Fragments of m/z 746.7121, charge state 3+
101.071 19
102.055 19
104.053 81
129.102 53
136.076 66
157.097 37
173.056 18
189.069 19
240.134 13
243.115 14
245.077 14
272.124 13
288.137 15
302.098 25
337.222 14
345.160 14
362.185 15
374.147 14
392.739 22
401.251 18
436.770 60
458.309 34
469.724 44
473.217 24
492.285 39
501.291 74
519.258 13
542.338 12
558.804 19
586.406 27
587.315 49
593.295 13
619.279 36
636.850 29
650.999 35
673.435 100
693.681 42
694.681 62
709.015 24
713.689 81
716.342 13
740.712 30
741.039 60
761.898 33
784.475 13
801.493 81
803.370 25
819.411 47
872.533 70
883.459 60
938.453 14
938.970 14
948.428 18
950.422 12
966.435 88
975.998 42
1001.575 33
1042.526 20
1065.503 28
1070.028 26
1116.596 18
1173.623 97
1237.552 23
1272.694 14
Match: VGMGQKDSYVGDEAQSKRGIL (99%)
Formula: C94H156N28O33S; Precursor mass error: +1.5 ppm; Explained intensity: 89%; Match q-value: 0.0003; Neutral mass: 2237.114 Da; Order not fixed by the main ion series: R18-L21
Fragment assignments:
101.071 imm Q
102.055 imm E
104.053 imm M
129.102 a2
136.076 imm Y
157.097 b2
173.056 internal GD
189.069 internal GM
245.077 internal DE
272.124 internal VGD
288.137 b3
302.098 internal GDE
337.222 y6++
345.160 b4
374.147 internal GMGQ
392.739 y7-NH3++
401.251 y7++
436.770 y8++
458.309 y4
473.217 b5
492.285 y9-H2O++
501.291 y9++
558.804 y10++
586.406 y5
587.315 y11++
619.279 b12++
636.850 y12++
650.999 y18+++
673.435 y6
694.681 y19+++
713.689 y20+++
716.342 b7
740.712 p-H2O+++
741.039 p-NH3+++
761.898 y14++
784.475 y7-NH3
801.493 y7
803.370 b8
819.411 y15++
872.533 y8
883.459 y16++
938.970 y17-NH3++
948.428 b9-H2O
966.435 b9
975.998 y18++
1001.575 y9
1065.503 b10
1070.028 y20++
1116.596 y10
1173.623 y11
1237.552 b12
1272.694 y12

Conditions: The sample comes from Siniperca chuatsi. Fish homogenised in 0.01 M HCl, ethanol precipitation of protein, desalting, lyophilisation, Oasis HLB and MCX cleanup; Easy-nLC 1200 C18 90 min gradient, Q Exactive HF-X positive mode, m/z 350-1500, data-dependent top-20 MS/MS. Recorded for this sample: material: fermented fish (Chouguiyu); treatment: spontaneous fermentation; time: 8 days fermentation; extract: peptide extract (0.01 M HCl, ethanol deproteinised). The peptides went into the measurement without being digested by a protease. Fragmentation mode: HCD.